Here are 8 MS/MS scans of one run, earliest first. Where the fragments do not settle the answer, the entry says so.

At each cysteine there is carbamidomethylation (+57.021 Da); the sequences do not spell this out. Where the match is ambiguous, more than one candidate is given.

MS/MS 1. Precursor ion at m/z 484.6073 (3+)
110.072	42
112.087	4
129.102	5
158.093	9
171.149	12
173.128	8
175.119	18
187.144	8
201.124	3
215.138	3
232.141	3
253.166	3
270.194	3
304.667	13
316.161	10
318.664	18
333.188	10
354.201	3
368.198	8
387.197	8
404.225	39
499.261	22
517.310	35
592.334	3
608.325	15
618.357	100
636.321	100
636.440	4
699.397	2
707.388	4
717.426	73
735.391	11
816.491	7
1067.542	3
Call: LRDGGHVVTIATGR [0.99]
Mods: none
Chemical formula: C61H106N22O19
Precursor mass error: -0.3 ppm
Share of listed intensity explained: 92%
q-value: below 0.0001
Interpreted peaks:
110.072	42	immonium H
112.087	4	immonium R-NH3
129.102	5	?
158.093	9	y1-NH3
171.149	12	?
173.128	8	internal VT-CO
175.119	18	y1
187.144	8	internal TI-CO
201.124	3	internal VT
215.138	3	internal TI
232.141	3	y2
253.166	3	b2-NH3
270.194	3	b2
304.667	13	?
316.161	10	y3-NH3
318.664	18	b6 2+
333.188	10	y3
354.201	3	?
368.198	8	b7 2+
387.197	8	y4-NH3
404.225	39	y4
499.261	22	b5
517.310	35	y5
592.334	3	?
608.325	15	a6
618.357	100	y6
636.321	100	b6
636.440	4	?
699.397	2	?
707.388	4	?
717.426	73	y7
735.391	11	b7
816.491	7	y8
1067.542	3	?

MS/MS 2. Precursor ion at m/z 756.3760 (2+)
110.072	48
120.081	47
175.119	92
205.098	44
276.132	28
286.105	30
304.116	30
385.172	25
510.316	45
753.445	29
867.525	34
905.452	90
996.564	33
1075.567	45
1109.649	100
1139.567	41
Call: FGAPPHGGIALGM[Oxidation]DR [0.90]
Mods: oxidation on M13
Chemical formula: C66H102N20O19S
Precursor mass error: +1.6 ppm
Share of listed intensity explained: 57%
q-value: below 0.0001
Interpreted peaks:
110.072	48	immonium H
120.081	47	immonium F
175.119	92	y1
205.098	44	b2
276.132	28	b3
286.105	30	?
304.116	30	?
385.172	25	?
510.316	45	?
753.445	29	?
867.525	34	?
905.452	90	b10
996.564	33	?
1075.567	45	b12
1109.649	100	?
1139.567	41	y11

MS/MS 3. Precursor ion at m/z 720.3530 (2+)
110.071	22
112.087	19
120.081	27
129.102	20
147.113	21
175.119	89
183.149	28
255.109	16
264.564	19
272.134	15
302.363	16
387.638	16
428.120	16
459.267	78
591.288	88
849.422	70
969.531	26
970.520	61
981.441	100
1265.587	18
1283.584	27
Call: RFATDAGFDVANR [0.90]
Mods: none
Chemical formula: C62H94N20O20
Precursor mass error: -2.7 ppm
Share of listed intensity explained: 64%
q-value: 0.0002
Interpreted peaks:
110.071	22	?
112.087	19	immonium R-NH3
120.081	27	immonium F
129.102	20	?
147.113	21	?
175.119	89	y1
183.149	28	?
255.109	16	?
264.564	19	?
272.134	15	y2-NH3
302.363	16	?
387.638	16	?
428.120	16	?
459.267	78	y4
591.288	88	b5
849.422	70	y8
969.531	26	?
970.520	61	?
981.441	100	b9
1265.587	18	b12
1283.584	27	?

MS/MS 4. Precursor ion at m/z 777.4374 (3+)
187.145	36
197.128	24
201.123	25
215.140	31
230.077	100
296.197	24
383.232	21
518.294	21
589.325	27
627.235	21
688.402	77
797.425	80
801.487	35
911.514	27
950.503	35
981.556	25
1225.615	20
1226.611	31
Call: LTVSVDKVSGSAEQKIVAAGGSVK [0.60]
Interpreted peaks:
187.145	36	a2
197.128	24	b2-H2O
201.123	25	internal TV
215.140	31	b2
230.077	100	?
296.197	24	b3-H2O
383.232	21	b4-H2O
518.294	21	y6
589.325	27	y7
627.235	21	?
688.402	77	y8
797.425	80	?
801.487	35	y9
911.514	27	b9-H2O
950.503	35	?
981.556	25	?
1225.615	20	?
1226.611	31	?

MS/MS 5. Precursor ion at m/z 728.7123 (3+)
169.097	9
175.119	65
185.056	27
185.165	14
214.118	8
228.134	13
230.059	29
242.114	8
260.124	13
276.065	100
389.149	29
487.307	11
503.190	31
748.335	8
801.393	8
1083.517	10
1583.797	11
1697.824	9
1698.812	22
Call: CDLNVPLRDGIITDDGRVR [0.90]
Mods: only the fixed ones
Chemical formula: C90H154N30O31S
Precursor mass error: +1.5 ppm
Share of listed intensity explained: 67%
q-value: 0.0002
Interpreted peaks:
169.097	9	?
175.119	65	y1
185.056	27	?
185.165	14	?
214.118	8	internal NV
228.134	13	internal LN
230.059	29	?
242.114	8	?
260.124	13	?
276.065	100	b2
389.149	29	b3
487.307	11	y4
503.190	31	b4
748.335	8	?
801.393	8	y7-NH3
1083.517	10	b9
1583.797	11	?
1697.824	9	b15
1698.812	22	?

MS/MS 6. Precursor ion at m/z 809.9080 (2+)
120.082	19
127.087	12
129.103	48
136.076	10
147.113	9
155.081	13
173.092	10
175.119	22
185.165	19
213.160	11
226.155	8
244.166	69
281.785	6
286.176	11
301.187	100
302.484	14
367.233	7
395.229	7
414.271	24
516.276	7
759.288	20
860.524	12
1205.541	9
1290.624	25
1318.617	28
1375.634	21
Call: EDGREGDVFSLIGPK [0.90]
Mods: none
Chemical formula: C70H111N19O25
Precursor mass error: +1.0 ppm
Share of listed intensity explained: 77%
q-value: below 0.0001
Interpreted peaks:
120.082	19	immonium F
127.087	12	internal GP-CO
129.103	48	y1-H2O
136.076	10	?
147.113	9	y1
155.081	13	internal GP
173.092	10	?
175.119	22	?
185.165	19	?
213.160	11	?
226.155	8	y2-H2O
244.166	69	y2
281.785	6	?
286.176	11	?
301.187	100	y3
302.484	14	?
367.233	7	?
395.229	7	?
414.271	24	y4
516.276	7	?
759.288	20	b7
860.524	12	y8
1205.541	9	b11
1290.624	25	a12
1318.617	28	b12
1375.634	21	b13

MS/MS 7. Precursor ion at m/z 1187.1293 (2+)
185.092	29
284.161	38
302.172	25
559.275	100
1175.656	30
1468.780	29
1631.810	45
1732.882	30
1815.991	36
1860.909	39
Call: TTVVLQTYYEHRPIIPVGSAE [0.60]
Interpreted peaks:
185.092	29	b2-H2O
284.161	38	b3-H2O
302.172	25	b3
559.275	100	y6
1175.656	30	y11
1468.780	29	?
1631.810	45	?
1732.882	30	?
1815.991	36	?
1860.909	39	?

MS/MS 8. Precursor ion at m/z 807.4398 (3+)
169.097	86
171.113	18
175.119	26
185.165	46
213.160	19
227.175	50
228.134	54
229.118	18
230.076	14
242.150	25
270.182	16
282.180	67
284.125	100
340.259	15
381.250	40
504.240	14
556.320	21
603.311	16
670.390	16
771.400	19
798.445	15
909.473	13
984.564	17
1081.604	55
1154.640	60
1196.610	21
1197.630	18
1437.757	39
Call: VLGLADTIVDNIDPSVELGNPIR [0.90]
Mods: none
Chemical formula: C106H178N28O36
Precursor mass error: +0.7 ppm
Share of listed intensity explained: 24%
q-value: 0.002
Interpreted peaks:
169.097	86	?
171.113	18	?
175.119	26	y1
185.165	46	a2
213.160	19	b2
227.175	50	?
228.134	54	?
229.118	18	?
230.076	14	?
242.150	25	internal GLA
270.182	16	b3
282.180	67	?
284.125	100	?
340.259	15	?
381.250	40	?
504.240	14	?
556.320	21	y5
603.311	16	?
670.390	16	?
771.400	19	?
798.445	15	y7
909.473	13	?
984.564	17	?
1081.604	55	y10
1154.640	60	?
1196.610	21	?
1197.630	18	?
1437.757	39	?
Looks chimeric with: VQFEVPAIVPADPDANVADLLVK, 3+, precursor 807.44. Ions: b2 228.134, b5 603.311, b7 771.400, y11 1154.640, y14 1437.757

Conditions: The biological source of the sample is Microbacterium sp. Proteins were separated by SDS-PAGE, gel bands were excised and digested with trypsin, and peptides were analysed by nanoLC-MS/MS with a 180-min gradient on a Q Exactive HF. Protein digestion was performed with trypsin. The peptides were measured on Q Exactive HF.